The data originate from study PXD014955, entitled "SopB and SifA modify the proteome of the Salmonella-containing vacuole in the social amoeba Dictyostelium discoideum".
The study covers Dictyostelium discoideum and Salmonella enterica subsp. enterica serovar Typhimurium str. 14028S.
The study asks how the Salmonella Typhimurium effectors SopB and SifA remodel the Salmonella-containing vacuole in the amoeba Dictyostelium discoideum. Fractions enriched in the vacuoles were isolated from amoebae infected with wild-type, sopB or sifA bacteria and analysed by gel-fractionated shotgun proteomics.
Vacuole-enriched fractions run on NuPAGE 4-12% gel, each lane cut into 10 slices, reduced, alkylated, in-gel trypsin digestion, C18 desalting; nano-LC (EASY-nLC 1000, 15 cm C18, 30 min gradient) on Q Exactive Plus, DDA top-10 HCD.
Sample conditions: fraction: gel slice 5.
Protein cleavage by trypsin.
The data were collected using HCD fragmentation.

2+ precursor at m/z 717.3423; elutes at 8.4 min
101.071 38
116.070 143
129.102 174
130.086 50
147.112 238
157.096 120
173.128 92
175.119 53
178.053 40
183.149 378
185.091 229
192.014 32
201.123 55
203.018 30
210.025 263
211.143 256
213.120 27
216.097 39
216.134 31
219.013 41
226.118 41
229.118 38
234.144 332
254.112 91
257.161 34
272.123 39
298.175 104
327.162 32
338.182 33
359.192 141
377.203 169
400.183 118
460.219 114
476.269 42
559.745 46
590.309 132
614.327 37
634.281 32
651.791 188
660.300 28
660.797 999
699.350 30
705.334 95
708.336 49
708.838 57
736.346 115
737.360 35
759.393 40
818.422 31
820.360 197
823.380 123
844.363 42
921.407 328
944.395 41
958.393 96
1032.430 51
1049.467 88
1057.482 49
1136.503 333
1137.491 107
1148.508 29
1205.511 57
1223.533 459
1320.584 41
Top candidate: LPSSQTDDNVE[+14.0157]SK [highly likely, 90%]
Error: +1.3 ppm
Share of listed intensity explained: 76%
Organism: Dictyostelium discoideum
Order not shown by the fragments: none
Labelled peaks: 147.112 -> y1+ | 234.144 -> y2+ | 377.203 -> y3+ | 476.269 -> y4+ | 590.309 -> y5+ | 705.334 -> y6+ | 820.360 -> y7+ | 921.407 -> y8+ | 1049.467 -> y9+ | 1136.503 -> y10+ | 1223.533 -> y11+ | 1320.584 -> y12+ | 660.797 -> y12++ | 211.143 -> b2+ | 298.175 -> b3+ | 844.363 -> b8+ | 1057.482 -> b10+ | 129.102 -> y1-H2O+ | 130.086 -> y1-NH3+ | 216.134 -> y2-H2O+ | 359.192 -> y3-H2O+ | 1032.430 -> y9-NH3+ | 559.745 -> y10-H2O++ | 1205.511 -> y11-H2O+ | 651.791 -> y12-H2O++ | 183.149 -> a2+ | 708.336 -> parent-H2O++ | 157.096 -> internal PS-CO | 185.091 -> internal PS | 216.097 -> internal SQ | 254.112 -> internal PSS-H2O | 272.123 -> internal PSS | 400.183 -> internal PSSQ | 101.071 -> Imm-Q | 708.838 -> parent-H2O++ isotope